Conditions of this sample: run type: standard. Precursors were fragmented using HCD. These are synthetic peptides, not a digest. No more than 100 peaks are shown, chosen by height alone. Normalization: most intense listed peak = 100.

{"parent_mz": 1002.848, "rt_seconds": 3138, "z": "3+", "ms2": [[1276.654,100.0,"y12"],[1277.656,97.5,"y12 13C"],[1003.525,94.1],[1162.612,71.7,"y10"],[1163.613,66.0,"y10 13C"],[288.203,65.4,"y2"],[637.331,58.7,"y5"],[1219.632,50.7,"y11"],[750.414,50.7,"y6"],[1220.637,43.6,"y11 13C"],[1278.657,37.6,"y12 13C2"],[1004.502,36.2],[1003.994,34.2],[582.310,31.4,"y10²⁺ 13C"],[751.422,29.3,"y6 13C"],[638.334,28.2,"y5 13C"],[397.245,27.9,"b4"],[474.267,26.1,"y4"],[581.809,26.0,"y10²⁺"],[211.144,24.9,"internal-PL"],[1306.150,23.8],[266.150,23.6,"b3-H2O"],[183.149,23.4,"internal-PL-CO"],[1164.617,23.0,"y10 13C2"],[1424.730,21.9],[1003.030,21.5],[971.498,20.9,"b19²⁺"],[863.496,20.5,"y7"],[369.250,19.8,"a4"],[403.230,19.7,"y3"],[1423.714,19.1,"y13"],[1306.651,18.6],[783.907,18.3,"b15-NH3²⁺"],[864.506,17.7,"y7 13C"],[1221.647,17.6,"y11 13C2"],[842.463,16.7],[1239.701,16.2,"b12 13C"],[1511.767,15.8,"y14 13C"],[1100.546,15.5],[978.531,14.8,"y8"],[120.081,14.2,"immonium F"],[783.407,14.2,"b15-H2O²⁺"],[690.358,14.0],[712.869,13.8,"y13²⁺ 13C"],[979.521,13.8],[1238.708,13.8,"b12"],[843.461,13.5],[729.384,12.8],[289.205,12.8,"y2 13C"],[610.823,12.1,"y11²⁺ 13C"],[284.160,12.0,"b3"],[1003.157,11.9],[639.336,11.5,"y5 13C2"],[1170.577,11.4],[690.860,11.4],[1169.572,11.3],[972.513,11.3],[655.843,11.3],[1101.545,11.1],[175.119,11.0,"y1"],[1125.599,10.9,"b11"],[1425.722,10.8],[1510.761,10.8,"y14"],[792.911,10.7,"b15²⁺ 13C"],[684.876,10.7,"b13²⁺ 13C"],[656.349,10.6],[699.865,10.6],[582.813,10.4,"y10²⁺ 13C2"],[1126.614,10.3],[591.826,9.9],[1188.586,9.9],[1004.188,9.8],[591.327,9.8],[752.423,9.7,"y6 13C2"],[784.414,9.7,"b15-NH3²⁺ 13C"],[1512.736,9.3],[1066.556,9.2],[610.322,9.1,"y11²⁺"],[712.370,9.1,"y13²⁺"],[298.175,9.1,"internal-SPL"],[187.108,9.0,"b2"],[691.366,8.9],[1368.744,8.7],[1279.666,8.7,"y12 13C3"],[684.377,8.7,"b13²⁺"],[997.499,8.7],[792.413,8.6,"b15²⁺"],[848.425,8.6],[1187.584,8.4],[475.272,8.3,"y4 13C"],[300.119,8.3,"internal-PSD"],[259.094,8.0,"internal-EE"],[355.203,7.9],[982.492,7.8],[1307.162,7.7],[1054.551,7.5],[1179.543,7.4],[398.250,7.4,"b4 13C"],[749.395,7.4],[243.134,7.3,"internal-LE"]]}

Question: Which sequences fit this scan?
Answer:
- VSPLPEKSSSLLEESFGGPSDIIYADLR - confident, 99%

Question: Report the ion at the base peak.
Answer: That's y12 at m/z 1276.654, in other words the last 12 residues (GGPSDIIYADLR), charge 1+.

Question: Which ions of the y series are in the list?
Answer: y1, y2, y3, y4, y5, y6, y7, y8, y10, y11, y12, y13 and y14.

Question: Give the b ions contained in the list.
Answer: b2, b3, b4, b11, b12, b13, b15 and b19.

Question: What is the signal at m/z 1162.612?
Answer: m/z: 1162.612 | Ion: y10 | Description: the last 10 residues (PSDIIYADLR), charge 1+